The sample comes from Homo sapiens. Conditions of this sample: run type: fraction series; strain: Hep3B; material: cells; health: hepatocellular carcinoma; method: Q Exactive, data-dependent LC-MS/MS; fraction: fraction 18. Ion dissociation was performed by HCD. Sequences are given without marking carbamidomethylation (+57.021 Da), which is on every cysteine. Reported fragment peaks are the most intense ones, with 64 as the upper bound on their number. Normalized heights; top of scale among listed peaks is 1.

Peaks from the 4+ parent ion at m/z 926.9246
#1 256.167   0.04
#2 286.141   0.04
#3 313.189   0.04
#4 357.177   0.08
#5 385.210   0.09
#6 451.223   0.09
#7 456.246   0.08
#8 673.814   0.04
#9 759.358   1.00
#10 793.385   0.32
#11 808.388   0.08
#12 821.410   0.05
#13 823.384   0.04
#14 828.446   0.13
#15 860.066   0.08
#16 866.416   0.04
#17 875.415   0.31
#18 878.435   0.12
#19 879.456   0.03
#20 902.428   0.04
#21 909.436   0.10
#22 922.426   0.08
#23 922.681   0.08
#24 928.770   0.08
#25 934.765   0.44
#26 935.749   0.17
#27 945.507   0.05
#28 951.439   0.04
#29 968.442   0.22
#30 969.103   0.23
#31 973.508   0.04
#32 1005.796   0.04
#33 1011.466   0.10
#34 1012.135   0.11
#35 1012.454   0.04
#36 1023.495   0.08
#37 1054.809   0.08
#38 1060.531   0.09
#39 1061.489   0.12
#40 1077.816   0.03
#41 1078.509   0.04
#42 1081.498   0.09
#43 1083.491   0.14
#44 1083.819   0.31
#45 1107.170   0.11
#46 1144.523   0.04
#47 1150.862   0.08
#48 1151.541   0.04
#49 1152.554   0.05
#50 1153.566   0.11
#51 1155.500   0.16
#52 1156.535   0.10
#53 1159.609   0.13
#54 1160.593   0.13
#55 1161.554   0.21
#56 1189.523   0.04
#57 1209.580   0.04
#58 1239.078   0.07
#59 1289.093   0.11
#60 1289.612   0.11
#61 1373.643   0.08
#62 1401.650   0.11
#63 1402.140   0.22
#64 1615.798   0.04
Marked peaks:
  866.416 y(7)+
  1081.498 y(9)+
  673.814 y(11)++
  1151.541 y(21)++
  1289.093 y(24)++
  1401.650 y(26)++
  934.765 y(26)+++
  968.442 y(27)+++
  1011.466 y(28)+++
  1083.491 y(30)+++
  1107.170 y(31)+++
  256.167 b(3)+
  385.210 b(4)+
  456.246 b(5)+
  902.428 b(9)+
  1078.509 b(22)++
  1239.078 b(25)-H2O++
  922.426 precursor-NH3++++
  286.141 internal-GVE
  357.177 internal-GVEA
  922.681 precursor-NH3++++ iso1
  1083.819 y(30)+++ iso1
Peptide call: VGVEASEETPQTSSSSARPGTPSDHQSQEASQFER at M+1, probability 90%
PTMs: none
Chemical formula: C150H235N47O63
Intensity explained: 32%
Bond coverage: 12 of 34
Taxon: Homo sapiens
Observed mass: 3703.669 Da (M+1 peak)